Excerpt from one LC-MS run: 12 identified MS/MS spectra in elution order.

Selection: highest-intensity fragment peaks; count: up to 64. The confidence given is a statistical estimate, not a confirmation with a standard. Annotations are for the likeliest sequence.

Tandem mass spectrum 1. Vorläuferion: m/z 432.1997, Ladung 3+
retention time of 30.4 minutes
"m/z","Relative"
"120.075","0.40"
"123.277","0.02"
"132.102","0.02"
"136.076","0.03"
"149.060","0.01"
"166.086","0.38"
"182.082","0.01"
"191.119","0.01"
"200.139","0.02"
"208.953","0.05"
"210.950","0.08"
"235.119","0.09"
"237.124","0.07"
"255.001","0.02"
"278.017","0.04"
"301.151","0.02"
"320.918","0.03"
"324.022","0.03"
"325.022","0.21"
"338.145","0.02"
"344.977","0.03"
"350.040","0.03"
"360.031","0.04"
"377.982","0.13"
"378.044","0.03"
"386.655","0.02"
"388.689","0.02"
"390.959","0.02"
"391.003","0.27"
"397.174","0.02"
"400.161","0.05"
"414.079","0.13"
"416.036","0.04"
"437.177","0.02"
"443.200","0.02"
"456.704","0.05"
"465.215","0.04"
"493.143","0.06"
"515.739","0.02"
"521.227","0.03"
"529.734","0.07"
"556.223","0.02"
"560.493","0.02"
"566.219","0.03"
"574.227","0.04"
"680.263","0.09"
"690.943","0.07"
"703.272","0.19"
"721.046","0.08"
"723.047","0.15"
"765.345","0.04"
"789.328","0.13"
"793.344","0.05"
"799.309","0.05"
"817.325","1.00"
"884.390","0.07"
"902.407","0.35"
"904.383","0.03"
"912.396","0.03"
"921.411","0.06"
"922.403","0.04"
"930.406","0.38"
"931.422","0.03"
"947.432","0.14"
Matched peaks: 166.09 (y1) | 237.12 (y2) | 235.12 (b2) | 437.18 (b4) | 574.23 (b5) | 703.27 (b6) | 817.33 (b7) | 930.41 (b8) | 529.73 (b9++) | 556.22 (b5-H2O) | 799.31 (b7-H2O) | 400.16 (b7-H2O++) | 912.40 (b8-H2O) | 456.70 (b8-H2O++) | 521.23 (b9-NH3++) | 789.33 (a7) | 902.41 (a8) | 566.22 (internal PSDHE) | 680.26 (internal PSDHEN)
Assignment: HPSDHENIQAF
Confidence: 99%
Modifications: none
Protein match: Protein mono-ADP-ribosyltransferase PARP14 (PARP14, Q460N5)
Taxon: Homo sapiens
Neutral mass: 1293.577 Da

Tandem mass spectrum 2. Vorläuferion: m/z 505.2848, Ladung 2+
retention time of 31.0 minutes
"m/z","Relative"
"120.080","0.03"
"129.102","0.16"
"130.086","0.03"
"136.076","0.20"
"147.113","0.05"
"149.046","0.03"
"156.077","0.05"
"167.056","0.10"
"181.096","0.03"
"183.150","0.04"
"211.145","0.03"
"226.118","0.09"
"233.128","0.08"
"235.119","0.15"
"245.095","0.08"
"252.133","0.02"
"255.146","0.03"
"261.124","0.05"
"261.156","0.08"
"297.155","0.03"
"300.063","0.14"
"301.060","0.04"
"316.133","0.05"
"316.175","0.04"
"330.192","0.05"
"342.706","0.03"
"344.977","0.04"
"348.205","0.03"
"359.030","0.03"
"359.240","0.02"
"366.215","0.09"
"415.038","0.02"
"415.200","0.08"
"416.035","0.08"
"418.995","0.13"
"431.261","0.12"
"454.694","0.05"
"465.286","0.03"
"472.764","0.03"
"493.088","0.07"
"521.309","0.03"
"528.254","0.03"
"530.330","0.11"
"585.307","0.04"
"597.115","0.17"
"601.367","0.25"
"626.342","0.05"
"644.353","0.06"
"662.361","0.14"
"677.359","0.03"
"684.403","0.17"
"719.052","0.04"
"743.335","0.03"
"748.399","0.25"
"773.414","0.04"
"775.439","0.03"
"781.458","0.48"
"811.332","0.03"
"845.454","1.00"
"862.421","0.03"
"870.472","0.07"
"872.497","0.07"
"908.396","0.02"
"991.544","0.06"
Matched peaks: 366.22 (y3) | 662.36 (y6) | 775.44 (y7) | 872.50 (y8) | 235.12 (b2) | 348.21 (b3) | 644.35 (b6) | 330.19 (b3-H2O) | 626.34 (b6-H2O)
Assignment: HPLPAQPHL
Confidence: 90%
Modifications: none
Protein match: Probable inactive tRNA-specific adenosine deaminase-like protein 3 (ADAT3, Q96EY9)
Taxon: Homo sapiens
Neutral mass: 1008.555 Da
Probably mixed in: YPM[+15.9949]AVGLNK, 2+, precursor 504.77. Ions: 147.11 (y1) | 261.12 (b2) | 261.16 (y2) | 431.26 (y4) | 530.33 (y5) | 601.37 (y6) | 748.40 (y7) | 845.45 (y8)

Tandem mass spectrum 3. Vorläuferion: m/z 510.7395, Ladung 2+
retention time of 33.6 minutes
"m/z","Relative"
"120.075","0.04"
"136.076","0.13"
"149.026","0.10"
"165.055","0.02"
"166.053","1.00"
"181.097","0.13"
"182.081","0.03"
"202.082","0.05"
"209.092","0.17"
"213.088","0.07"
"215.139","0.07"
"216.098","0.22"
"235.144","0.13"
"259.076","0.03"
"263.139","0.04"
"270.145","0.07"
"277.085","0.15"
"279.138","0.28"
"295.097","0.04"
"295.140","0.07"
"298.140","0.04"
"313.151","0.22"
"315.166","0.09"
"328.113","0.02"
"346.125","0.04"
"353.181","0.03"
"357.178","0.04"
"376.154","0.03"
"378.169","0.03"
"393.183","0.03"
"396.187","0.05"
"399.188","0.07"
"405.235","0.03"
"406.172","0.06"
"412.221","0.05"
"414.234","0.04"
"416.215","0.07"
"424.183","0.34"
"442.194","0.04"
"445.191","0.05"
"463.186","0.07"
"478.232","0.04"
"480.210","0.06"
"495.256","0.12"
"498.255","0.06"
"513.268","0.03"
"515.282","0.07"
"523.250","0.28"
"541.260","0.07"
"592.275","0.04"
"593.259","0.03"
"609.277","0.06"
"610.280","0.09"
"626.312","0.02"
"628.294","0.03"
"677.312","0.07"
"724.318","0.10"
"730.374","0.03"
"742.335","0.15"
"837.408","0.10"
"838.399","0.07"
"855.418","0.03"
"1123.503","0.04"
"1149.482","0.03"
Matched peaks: 166.05 (y1) | 279.14 (y2) | 393.18 (y3) | 480.21 (y4) | 442.19 (b4) | 541.26 (b5) | 628.29 (b6) | 742.34 (b7) | 855.42 (b8) | 215.14 (y2-CH4SO) | 376.15 (y3-NH3) | 416.22 (y4-CH4SO) | 463.19 (y4-NH3) | 515.28 (y5-CH4SO) | 730.37 (y7-CH4SO) | 209.09 (b2-H2O) | 424.18 (b4-H2O) | 523.25 (b5-H2O) | 610.28 (b6-H2O) | 724.32 (b7-H2O) | 837.41 (b8-H2O) | 838.40 (b8-NH3) | 513.27 (a5) | 202.08 (internal SN) | 216.10 (internal SQ) | 295.14 (internal PSQ-H2O) | 313.15 (internal PSQ) | 315.17 (internal SQV) | 412.22 (internal PSQV) | 414.23 (internal VSNL)
Assignment: EPSQVSNLM[+15.9949]
Confidence: 99%
Modifications: oxidation on M9
Protein match: Krueppel-like factor 10 (KLF10, Q13118)
Taxon: Homo sapiens
Neutral mass: 1019.464 Da

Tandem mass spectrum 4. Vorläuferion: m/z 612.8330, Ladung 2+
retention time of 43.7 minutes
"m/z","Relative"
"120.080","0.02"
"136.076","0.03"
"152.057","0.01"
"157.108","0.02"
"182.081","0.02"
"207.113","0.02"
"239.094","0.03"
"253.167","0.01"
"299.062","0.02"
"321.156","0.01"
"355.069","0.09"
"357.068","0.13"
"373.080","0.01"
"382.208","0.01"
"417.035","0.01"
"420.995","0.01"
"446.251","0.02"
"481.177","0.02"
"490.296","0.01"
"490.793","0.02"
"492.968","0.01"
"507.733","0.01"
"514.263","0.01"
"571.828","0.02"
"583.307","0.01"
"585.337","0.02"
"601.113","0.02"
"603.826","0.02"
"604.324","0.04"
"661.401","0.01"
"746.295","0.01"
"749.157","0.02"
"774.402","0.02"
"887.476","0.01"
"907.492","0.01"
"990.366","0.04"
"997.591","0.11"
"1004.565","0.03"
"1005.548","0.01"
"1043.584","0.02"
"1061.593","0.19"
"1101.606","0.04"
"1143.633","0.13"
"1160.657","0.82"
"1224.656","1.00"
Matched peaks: 182.08 (y1) | 661.40 (y5) | 774.40 (b6) | 887.48 (b7) | 1043.58 (b8) | 321.16 (y2-NH3) | 603.83 (precursor-H2O++) | 604.32 (precursor-NH3++) | 1224.66 (precursor) | 136.08 (immonium Y)
Assignment: RPM[+15.9949]YPILRY
Confidence: 90%
Modifications: oxidation on M3
Protein match: Ubiquitin conjugation factor E4 A (UBE4A, Q14139)
Taxon: Homo sapiens
Neutral mass: 1223.651 Da

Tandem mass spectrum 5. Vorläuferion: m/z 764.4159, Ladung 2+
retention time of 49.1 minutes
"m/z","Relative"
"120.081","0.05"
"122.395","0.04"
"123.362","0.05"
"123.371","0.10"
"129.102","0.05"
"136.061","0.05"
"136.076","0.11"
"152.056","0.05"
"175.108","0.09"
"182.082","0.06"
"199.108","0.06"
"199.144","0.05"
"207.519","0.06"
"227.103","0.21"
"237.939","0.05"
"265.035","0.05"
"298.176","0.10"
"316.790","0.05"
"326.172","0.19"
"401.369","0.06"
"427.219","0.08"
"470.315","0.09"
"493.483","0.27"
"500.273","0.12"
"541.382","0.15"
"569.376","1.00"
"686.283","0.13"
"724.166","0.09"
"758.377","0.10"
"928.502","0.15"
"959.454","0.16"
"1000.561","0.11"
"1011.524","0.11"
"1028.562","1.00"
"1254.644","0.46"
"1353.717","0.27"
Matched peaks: 175.11 (y2) | 500.27 (y5) | 959.45 (y9) | 470.32 (b4) | 569.38 (b5) | 1028.56 (b9) | 1254.64 (b11) | 1353.72 (b12) | 1011.52 (b9-NH3) | 541.38 (a5) | 1000.56 (a9) | 199.11 (internal TP) | 199.14 (internal VV) | 227.10 (internal PE) | 326.17 (internal PEV) | 427.22 (internal TPEV) | 686.28 (internal PNM[+15.9949]TPE)
Assignment: SIRLVPNM[+15.9949]TPEVVG
Confidence: 90%
Modifications: oxidation on M8
Protein match: Cytosolic non-specific dipeptidase (CNDP2, Q96KP4)
Taxon: Homo sapiens
Neutral mass: 1526.817 Da

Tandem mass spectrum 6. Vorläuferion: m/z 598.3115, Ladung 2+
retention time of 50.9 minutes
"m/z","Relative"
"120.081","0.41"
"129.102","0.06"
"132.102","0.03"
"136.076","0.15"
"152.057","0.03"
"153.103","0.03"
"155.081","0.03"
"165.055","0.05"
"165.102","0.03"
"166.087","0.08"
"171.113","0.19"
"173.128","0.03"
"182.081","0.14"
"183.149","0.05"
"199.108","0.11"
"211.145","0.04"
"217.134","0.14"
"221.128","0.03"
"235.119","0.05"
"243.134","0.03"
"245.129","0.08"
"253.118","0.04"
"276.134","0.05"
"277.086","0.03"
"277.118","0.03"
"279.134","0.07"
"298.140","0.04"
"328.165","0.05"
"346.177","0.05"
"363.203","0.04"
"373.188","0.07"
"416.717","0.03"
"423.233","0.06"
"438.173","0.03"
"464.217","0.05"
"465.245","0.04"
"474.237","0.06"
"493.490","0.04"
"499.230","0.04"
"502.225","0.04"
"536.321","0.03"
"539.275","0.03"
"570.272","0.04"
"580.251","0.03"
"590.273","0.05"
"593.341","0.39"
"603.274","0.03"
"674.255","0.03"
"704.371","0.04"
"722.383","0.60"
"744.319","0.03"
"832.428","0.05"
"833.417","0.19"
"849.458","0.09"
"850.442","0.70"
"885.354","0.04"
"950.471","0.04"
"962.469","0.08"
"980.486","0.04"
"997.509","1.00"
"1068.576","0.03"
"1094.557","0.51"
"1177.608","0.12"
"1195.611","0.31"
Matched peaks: 166.09 (y1) | 423.23 (y3) | 536.32 (y4) | 593.34 (y5) | 722.38 (y6) | 850.44 (y7) | 997.51 (y8) | 1094.56 (y9) | 199.11 (b2) | 346.18 (b3) | 474.24 (b4) | 603.27 (b5) | 465.25 (b8++) | 704.37 (y6-H2O) | 832.43 (y7-H2O) | 833.42 (y7-NH3) | 416.72 (y7-H2O++) | 980.49 (y8-NH3) | 539.28 (y9-NH3++) | 328.17 (b3-H2O) | 171.11 (a2) | 1195.61 (precursor) | 217.13 (internal PF-CO) | 245.13 (internal PF) | 276.13 (internal FQ) | 373.19 (internal PFQ) | 120.08 (immonium F)
Assignment: TPFQEGLRTF
Confidence: 99%
Modifications: none
Protein match: Caspase-9 (CASP9, P55211)
Taxon: Homo sapiens
Neutral mass: 1194.608 Da

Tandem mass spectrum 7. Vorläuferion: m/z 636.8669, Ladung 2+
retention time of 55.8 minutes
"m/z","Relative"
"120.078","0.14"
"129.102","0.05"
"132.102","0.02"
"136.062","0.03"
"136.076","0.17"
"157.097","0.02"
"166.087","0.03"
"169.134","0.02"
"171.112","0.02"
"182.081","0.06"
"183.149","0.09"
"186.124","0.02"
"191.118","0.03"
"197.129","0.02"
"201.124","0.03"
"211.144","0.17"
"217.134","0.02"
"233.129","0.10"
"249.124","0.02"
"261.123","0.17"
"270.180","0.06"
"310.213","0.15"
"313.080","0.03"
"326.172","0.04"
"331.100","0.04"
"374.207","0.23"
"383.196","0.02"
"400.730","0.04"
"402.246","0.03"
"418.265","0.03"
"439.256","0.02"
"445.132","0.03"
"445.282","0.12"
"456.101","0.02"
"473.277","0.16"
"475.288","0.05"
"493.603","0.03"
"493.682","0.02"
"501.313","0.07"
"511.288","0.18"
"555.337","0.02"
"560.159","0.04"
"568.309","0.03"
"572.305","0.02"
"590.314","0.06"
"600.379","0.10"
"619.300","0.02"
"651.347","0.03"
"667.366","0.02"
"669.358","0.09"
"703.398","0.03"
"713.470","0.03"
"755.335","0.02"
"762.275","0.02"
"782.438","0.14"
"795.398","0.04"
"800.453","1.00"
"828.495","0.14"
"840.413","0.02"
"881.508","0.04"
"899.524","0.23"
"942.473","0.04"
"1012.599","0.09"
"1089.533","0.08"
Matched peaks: 132.10 (y1) | 418.27 (y4) | 475.29 (y5) | 590.31 (y6) | 703.40 (y7) | 800.45 (y8) | 400.73 (y8++) | 899.52 (y9) | 1012.60 (y10) | 555.34 (y11++) | 261.12 (b2) | 374.21 (b3) | 473.28 (b4) | 572.31 (y6-H2O) | 782.44 (y8-H2O) | 881.51 (y9-H2O) | 233.13 (a2) | 445.28 (a4) | 169.13 (internal VP-CO) | 183.15 (internal PI-CO) | 186.12 (internal GK) | 197.13 (internal VP) | 211.14 (internal PI) | 310.21 (internal PIV) | 326.17 (internal PLD) | 511.29 (internal PLDGK) | 568.31 (internal PLDGKG) | 136.08 (immonium Y)
Assignment: YPIVPLDGKGTL
Confidence: 99%
Modifications: none
Protein match: Tyrosine-protein kinase Lck (LCK, P06239)
Taxon: Homo sapiens
Neutral mass: 1271.719 Da

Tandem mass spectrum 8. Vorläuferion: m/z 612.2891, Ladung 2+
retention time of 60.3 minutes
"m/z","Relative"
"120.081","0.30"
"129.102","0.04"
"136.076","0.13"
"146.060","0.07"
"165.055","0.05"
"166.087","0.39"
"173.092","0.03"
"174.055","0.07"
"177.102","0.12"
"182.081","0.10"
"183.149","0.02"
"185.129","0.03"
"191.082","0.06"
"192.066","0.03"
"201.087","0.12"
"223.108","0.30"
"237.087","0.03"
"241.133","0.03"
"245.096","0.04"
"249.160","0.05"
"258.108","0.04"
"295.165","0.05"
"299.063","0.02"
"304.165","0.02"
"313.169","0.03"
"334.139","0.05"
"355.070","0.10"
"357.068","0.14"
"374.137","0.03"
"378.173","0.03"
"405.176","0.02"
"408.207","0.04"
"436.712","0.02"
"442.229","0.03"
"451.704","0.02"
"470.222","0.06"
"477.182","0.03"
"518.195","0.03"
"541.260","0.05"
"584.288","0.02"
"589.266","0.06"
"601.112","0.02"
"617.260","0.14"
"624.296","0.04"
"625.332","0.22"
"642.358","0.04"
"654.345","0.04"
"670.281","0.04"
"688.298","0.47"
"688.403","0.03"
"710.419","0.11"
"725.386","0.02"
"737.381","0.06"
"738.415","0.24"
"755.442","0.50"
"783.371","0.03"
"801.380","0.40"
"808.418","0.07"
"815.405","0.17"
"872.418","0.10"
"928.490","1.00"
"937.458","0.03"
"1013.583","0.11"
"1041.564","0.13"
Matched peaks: 166.09 (y1) | 223.11 (y2) | 245.10 (b2) | 374.14 (b3) | 518.20 (b5) | 617.26 (b6) | 688.30 (b7) | 801.38 (b8) | 872.42 (b9) | 334.14 (y3-H2O) | 405.18 (y4-H2O) | 624.30 (b7-CH4SO) | 670.28 (b7-H2O) | 737.38 (b8-CH4SO) | 783.37 (b8-H2O) | 808.42 (b9-CH4SO) | 937.46 (b10-CH4SO) | 589.27 (a6) | 258.11 (internal AEG) | 470.22 (internal PESGV) | 541.26 (internal PESGVA) | 120.08 (immonium F)
Assignment: M[+15.9949]PESGVALAEGF
Confidence: 99%
Modifications: oxidation on M1
Protein match: Mitofusin-1 (MFN1, Q8IWA4)
Taxon: Homo sapiens
Neutral mass: 1222.564 Da

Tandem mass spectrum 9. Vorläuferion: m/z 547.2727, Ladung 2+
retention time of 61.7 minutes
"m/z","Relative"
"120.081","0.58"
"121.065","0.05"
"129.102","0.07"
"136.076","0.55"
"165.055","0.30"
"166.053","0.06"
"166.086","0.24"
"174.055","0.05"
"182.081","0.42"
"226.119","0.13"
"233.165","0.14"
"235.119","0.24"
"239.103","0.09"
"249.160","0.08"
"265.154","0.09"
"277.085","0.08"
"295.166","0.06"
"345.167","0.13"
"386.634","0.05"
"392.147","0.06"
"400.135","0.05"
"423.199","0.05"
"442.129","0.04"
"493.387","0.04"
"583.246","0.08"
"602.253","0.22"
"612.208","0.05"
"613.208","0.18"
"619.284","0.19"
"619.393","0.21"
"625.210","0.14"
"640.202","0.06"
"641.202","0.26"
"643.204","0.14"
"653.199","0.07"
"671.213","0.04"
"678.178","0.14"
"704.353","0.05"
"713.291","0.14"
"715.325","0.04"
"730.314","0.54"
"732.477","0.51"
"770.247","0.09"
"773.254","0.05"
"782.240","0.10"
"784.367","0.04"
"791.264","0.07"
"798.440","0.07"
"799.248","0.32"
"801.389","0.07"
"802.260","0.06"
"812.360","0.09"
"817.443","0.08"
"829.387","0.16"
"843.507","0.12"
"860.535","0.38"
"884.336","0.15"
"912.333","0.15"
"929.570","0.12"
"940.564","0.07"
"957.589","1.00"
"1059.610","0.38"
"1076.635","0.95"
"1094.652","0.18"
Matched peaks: 166.09 (y1) | 265.15 (y2) | 602.25 (b5) | 730.31 (b6) | 829.39 (b7) | 713.29 (b6-NH3) | 812.36 (b7-NH3) | 801.39 (a7) | 120.08 (immonium F)
Assignment: FPNENQVVF
Confidence: 99%
Modifications: none
Protein match: Endoplasmic reticulum resident protein 44 (ERP44, Q9BS26)
Taxon: Homo sapiens
Neutral mass: 1092.531 Da
Probably mixed in: HPQIIIRAF, 2+, precursor 547.83. Ions: 235.12 (b2) | 619.39 (y5) | 732.48 (y6) | 860.54 (y7) | 929.57 (b8) | 957.59 (y8)

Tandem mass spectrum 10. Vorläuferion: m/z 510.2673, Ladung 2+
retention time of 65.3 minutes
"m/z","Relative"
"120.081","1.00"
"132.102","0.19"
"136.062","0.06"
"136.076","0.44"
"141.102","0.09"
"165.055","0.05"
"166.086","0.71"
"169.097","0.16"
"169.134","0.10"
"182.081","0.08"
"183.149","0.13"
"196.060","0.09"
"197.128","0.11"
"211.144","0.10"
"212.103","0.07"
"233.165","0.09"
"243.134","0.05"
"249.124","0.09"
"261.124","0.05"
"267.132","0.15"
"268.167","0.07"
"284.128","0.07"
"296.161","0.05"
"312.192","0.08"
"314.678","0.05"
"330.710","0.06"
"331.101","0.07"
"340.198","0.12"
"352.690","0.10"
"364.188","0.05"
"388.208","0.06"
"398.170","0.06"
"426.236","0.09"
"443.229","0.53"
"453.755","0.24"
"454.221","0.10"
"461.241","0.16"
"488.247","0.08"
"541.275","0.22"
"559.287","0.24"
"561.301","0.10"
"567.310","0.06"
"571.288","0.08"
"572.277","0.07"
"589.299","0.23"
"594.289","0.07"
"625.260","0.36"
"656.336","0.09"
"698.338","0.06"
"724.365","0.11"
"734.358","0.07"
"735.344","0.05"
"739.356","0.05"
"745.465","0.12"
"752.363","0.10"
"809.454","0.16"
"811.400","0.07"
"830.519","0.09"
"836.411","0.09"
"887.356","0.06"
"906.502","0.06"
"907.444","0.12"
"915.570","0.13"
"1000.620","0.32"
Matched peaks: 166.09 (y1) | 267.13 (y2) | 364.19 (y3) | 461.24 (y4) | 752.36 (y7) | 169.10 (b2) | 268.17 (b3) | 559.29 (b6) | 656.34 (b7) | 249.12 (y2-H2O) | 443.23 (y4-H2O) | 734.36 (y7-H2O) | 541.28 (b6-H2O) | 141.10 (a2) | 169.13 (internal PV-CO) | 197.13 (internal PV) | 296.16 (internal PPT) | 488.25 (internal PVFGS) | 120.08 (immonium F)
Assignment: APVFGSPPTF
Confidence: 99%
Modifications: none
Protein match: Nuclear pore complex protein Nup214 (NUP214, P35658)
Taxon: Homo sapiens
Neutral mass: 1018.520 Da

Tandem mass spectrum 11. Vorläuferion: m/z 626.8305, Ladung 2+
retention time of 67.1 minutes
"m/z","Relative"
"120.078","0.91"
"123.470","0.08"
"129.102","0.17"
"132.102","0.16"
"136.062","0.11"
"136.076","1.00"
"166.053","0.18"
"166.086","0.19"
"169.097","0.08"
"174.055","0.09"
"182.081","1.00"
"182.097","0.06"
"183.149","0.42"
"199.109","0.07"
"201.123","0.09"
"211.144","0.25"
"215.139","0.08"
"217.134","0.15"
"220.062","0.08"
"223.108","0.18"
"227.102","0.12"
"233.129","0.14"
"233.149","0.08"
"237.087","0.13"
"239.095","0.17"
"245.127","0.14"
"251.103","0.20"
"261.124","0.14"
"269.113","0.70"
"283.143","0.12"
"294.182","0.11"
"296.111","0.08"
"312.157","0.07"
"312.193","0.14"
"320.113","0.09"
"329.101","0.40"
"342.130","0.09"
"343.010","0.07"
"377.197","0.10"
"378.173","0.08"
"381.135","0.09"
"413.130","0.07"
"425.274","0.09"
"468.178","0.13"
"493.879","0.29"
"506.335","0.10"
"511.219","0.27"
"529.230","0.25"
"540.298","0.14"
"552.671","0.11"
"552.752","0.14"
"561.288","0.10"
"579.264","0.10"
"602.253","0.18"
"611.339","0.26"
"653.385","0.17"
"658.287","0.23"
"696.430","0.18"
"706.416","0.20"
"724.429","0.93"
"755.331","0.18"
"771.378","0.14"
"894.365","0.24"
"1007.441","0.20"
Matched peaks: 182.08 (y1) | 269.11 (y2) | 529.23 (y4) | 211.14 (b2) | 425.27 (b4) | 653.39 (b6) | 724.43 (b7) | 251.10 (y2-H2O) | 511.22 (y4-H2O) | 506.34 (b5-H2O) | 706.42 (b7-H2O) | 183.15 (a2) | 696.43 (a7) | 169.10 (internal AP) | 201.12 (internal TV) | 215.14 (internal LT) | 233.13 (internal PY-CO) | 261.12 (internal PY) | 294.18 (internal PLT-H2O) | 312.19 (internal PLT) | 611.34 (internal PLTVEA) | 136.08 (immonium Y)
Assignment: LPLTVEAPYSY
Confidence: 98%
Modifications: none
Protein match: Sacsin (SACS, Q9NZJ4)
Taxon: Homo sapiens
Neutral mass: 1251.646 Da

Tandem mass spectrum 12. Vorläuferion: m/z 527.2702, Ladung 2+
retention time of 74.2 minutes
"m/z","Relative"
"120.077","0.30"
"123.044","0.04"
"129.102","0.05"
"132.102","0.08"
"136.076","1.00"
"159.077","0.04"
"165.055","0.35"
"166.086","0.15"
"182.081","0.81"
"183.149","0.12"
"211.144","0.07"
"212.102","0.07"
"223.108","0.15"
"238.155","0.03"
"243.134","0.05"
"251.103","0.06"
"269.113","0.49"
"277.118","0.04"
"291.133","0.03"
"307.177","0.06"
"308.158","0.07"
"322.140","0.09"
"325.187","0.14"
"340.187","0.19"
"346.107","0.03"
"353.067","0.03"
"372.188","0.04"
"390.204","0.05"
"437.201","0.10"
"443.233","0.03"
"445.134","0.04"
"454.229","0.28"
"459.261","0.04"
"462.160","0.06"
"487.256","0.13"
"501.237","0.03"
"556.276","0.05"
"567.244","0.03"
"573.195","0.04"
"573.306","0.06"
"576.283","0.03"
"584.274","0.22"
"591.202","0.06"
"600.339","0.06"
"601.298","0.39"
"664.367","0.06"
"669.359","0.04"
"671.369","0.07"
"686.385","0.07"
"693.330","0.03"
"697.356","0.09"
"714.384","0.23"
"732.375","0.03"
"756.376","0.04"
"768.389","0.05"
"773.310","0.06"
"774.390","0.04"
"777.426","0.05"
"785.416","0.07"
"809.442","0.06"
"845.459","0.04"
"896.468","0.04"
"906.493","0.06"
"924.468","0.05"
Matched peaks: 182.08 (y1) | 269.11 (y2) | 212.10 (b2) | 325.19 (b3) | 454.23 (b4) | 601.30 (b5) | 714.38 (b6) | 785.42 (b7) | 251.10 (y2-H2O) | 322.14 (y3-H2O) | 307.18 (b3-H2O) | 308.16 (b3-NH3) | 437.20 (b4-NH3) | 584.27 (b5-NH3) | 697.36 (b6-NH3) | 768.39 (b7-NH3) | 573.31 (a5) | 686.39 (a6) | 159.08 (internal AS) | 183.15 (internal PI-CO) | 211.14 (internal PI) | 243.13 (internal IE) | 277.12 (internal EF) | 340.19 (internal PIE) | 390.20 (internal IEF) | 487.26 (internal PIEF) | 600.34 (internal PIEFL) | 136.08 (immonium Y)
Assignment: NPIEFLASY
Confidence: 99%
Modifications: none
Protein match: Protein dpy-30 homolog (DPY30, Q9C005)
Taxon: Homo sapiens
Neutral mass: 1052.526 Da

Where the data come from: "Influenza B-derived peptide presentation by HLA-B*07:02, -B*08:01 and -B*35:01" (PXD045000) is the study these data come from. organism=Homo sapiens. Sample details: strain: C1R.B*35:01; material: B-lymphoblastoid cells; genotype: transfected with HLA-B*35:01; treatment: uninfected; extract: HLA class I peptides immunopurified with W6/32 antibody; fraction: pool 4. Protease: none. What were the spectra measured on? Q Exactive.